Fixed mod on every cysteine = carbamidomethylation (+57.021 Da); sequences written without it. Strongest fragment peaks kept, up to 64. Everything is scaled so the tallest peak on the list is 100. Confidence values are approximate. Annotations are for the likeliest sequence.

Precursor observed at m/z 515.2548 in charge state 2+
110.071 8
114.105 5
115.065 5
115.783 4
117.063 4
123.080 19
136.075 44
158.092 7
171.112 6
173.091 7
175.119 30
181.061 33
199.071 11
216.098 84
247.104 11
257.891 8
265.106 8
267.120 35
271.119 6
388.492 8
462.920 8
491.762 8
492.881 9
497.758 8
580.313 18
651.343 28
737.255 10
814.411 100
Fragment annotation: 814.411 y6; 216.098 b2; 136.075 immonium Y; 175.119 y1; 651.343 y5; 580.313 y4; 199.071 b2-NH3; 158.092 y1-NH3
Sequence: SQYAELYR [confident, 99%]
Calculated mass: 1028.4927 Da | Explained intensity: 60% | Backbone bonds with an ion: 4 of 7 | Order not shown by the fragments: S1-Q2, E5-Y7

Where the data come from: Sample source (organism): Synechococcus elongatus PCC 7942 = FACHB-805. Conditions of this sample: strain: PCC 7942; material: cells; genotype: sucrose export strain (CscB-SPS); extract: streptavidin-enriched biotinylated proteins; comparison: ManS-APEX2 bait versus parent strain without fusion. Peptides were produced with trypsin as the protease. For these measurements the instrument was Q Exactive. Processing: isotope clusters collapsed and converted to charge 1; other peaks left as measured.